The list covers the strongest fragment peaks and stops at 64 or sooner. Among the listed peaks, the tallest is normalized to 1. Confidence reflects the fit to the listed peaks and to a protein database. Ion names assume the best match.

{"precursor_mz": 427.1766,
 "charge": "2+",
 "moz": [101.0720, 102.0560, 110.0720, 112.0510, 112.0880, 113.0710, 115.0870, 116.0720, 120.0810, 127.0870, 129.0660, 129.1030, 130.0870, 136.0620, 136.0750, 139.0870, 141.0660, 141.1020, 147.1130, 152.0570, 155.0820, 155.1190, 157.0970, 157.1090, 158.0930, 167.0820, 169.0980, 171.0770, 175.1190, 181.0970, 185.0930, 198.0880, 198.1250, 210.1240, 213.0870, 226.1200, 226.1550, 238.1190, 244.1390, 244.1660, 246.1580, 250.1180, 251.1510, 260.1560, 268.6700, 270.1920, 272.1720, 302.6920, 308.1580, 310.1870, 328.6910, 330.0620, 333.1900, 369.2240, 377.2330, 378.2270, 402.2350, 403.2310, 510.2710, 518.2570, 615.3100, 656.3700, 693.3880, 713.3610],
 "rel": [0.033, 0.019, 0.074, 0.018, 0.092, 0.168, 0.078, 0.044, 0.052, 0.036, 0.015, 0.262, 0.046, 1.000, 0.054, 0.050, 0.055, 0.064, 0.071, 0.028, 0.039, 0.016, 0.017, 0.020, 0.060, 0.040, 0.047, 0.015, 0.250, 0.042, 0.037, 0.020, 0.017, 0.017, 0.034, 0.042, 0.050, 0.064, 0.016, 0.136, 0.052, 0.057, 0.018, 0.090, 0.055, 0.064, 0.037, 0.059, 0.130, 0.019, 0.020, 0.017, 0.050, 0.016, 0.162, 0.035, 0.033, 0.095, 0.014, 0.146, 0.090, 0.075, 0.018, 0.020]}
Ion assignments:
175.1190: y1 +R
403.2310: y3 +LD
518.2570: y4 +D
615.3100: y5 +P
308.1580: y5(2+)
157.1090: y1-18
158.0930: y1-17
141.0660: b2-98
238.1190: b3-98
112.0880: imm(R-17)
Best hit: S(ph)APDLDR
Confidence: very high
Alternative assignments: -
PTMs: phosphorylation on S1; Theoretical neutral mass: 852.3379 Da; Precursor mass error: +0.9 ppm; Share of listed intensity explained: 22%; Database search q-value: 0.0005; Order taken from the database: S1-A2, L5-D6

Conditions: Sample origin: Neurospora crassa. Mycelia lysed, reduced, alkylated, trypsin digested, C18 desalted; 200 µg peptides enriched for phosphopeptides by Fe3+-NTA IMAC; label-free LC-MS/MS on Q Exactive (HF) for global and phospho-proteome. Experimental condition: strain: FGSC 2489; genotype: wild type; medium: Vogel's salts, pre-grown on 2% sucrose; treatment: cellobiose; dose: 0.5%; time: 2 minute; extract: IMAC phosphopeptide enrichment. The enzyme used for digestion was trypsin.